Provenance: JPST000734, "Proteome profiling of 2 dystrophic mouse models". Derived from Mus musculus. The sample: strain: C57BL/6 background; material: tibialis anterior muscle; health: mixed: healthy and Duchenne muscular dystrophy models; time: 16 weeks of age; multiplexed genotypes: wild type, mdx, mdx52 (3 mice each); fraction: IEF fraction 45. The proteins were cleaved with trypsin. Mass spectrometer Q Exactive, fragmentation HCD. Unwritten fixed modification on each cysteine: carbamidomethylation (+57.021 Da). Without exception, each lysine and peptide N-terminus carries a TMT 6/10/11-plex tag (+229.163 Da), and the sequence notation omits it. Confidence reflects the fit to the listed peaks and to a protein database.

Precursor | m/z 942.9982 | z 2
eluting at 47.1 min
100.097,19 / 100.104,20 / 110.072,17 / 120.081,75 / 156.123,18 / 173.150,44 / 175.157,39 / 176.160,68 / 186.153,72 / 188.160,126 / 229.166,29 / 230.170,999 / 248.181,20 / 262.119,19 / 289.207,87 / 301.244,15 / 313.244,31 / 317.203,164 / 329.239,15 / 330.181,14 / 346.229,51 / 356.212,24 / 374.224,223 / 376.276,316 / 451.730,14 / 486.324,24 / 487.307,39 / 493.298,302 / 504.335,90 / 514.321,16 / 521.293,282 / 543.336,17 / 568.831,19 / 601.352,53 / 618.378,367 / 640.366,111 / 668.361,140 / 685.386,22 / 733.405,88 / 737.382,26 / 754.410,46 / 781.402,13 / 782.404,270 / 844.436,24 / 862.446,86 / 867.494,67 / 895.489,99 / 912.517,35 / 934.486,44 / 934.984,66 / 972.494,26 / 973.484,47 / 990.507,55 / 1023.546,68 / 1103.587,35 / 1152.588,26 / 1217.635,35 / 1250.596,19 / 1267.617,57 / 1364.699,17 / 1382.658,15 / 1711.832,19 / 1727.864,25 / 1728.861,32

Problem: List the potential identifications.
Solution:
- SGFFNLQEDNQK (confidence 99%)

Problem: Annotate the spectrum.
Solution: 376.276 (y1); 504.335 (y2); 618.378 (y3); 733.405 (y4); 862.446 (y5); 990.507 (y6); 1103.587 (y7); 1217.635 (y8); 1364.699 (y9); 317.203 (b1); 374.224 (b2); 521.293 (b3); 668.361 (b4); 782.404 (b5); 895.489 (b6); 1023.546 (b7); 1152.588 (b8); 1267.617 (b9); 486.324 (y2-H2O); 487.307 (y2-NH3); 601.352 (y3-NH3); 844.436 (y5-H2O); 972.494 (y6-H2O); 973.484 (y6-NH3); 356.212 (b2-H2O); 1250.596 (b9-NH3); 289.207 (a1); 346.229 (a2); 493.298 (a3); 640.366 (a4); 754.410 (a5); 867.494 (a6); 934.486 (precursor-NH3++); 262.119 (FN internal); 120.081 (immonium F); 230.170 (intact tag); 934.984 (precursor-NH3++ 13C)

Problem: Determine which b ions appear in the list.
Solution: b1, b2, b3, b4, b5, b6, b7, b8 and b9.

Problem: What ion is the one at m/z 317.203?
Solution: m/z 317.203 is identified as b1, representing the first residue (S), charge 1+.